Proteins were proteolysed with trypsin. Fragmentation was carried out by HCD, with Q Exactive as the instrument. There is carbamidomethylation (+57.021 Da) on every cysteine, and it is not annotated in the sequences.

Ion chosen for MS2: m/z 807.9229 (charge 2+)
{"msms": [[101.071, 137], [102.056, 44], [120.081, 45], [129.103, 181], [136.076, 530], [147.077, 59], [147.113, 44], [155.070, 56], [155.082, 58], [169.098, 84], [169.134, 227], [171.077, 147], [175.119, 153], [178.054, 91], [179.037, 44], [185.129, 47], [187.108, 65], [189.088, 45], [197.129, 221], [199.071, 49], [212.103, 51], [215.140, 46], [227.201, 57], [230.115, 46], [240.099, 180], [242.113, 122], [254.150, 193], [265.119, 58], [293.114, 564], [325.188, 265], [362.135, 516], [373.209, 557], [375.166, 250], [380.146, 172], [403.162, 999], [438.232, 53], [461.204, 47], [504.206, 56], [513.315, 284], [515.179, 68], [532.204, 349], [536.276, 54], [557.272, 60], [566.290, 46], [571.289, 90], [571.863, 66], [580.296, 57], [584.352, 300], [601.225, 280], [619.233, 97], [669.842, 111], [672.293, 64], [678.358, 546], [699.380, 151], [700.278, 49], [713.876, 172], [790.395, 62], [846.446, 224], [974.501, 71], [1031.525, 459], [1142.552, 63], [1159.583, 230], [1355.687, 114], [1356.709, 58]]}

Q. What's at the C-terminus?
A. The residue is arginine (R).

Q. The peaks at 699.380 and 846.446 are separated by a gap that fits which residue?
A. The observed gap, 147.066, agrees with the residue mass of phenylalanine (F), 147.068.

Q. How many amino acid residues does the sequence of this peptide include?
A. Length: 16 residues.

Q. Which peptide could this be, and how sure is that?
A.
  TSAPVQGQFDAPGALR 99%

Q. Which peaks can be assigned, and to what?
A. 175.119 (y1+), 513.315 (y5+), 584.352 (y6+), 699.380 (y7+), 846.446 (y8+), 974.501 (y9+), 1031.525 (y10+), 1159.583 (y11+), 580.296 (y11++), 678.358 (y13++), 713.876 (y14++), 189.088 (b2+), 1142.552 (y11-NH3+), 571.289 (y11-H2O++), 669.842 (y13-NH3++), 171.077 (b2-H2O+), 242.113 (b3-H2O+), 438.232 (b5-H2O+), 566.290 (b6-H2O+), 325.188 (internal PVQ), 101.071 (imm Q), 120.081 (imm F)